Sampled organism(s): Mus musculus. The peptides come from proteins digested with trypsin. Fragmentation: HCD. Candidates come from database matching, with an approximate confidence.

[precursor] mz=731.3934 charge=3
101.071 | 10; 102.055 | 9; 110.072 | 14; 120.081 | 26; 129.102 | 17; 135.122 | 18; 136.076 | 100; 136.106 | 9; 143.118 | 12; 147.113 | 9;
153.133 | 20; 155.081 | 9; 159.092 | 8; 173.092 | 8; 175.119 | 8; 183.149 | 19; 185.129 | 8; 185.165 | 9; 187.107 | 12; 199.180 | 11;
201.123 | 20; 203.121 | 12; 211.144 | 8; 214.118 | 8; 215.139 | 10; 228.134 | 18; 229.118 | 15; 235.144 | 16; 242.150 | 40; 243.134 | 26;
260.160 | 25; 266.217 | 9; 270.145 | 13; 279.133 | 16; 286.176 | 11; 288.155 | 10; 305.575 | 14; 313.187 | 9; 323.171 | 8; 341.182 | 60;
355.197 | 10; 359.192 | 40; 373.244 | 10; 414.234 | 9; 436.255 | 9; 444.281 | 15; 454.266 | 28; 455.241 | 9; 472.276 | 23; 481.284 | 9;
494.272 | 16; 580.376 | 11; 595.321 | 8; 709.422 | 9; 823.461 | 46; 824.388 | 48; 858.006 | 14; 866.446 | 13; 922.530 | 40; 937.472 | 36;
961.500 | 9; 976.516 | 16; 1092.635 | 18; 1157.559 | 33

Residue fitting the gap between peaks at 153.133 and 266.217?
The peaks are 113.084 apart, matching leucine or isoleucine (L/I) with residue mass 113.084.

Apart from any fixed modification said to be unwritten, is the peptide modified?
Yes. Modification list: a heavy SILAC label on K21.

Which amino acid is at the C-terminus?
Lysine, K.

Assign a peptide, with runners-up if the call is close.
  VGSHITGGDIYGIVNENSLIK(+6.02) [0.99]

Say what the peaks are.
102.055 (imm E) | 110.072 (imm H) | 129.102 (a2) | 135.122 (y1-H2O) | 136.076 (imm Y) | 136.106 (y1-NH3) | 153.133 (y1) | 266.217 (y2) | 494.272 (b5) | 580.376 (y5) | 595.321 (b6) | 709.422 (y6) | 823.461 (y7) | 824.388 (b9) | 922.530 (y8) | 937.472 (b10) | 1092.635 (y10) | 1157.559 (b12)

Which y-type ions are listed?
y1, y2, y5, y6, y7, y8 and y10.

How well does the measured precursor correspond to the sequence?
Compared with the calculated m/z (731.3933), the error amounts to +0.2 ppm.

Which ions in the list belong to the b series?
b5, b6, b9, b10 and b12.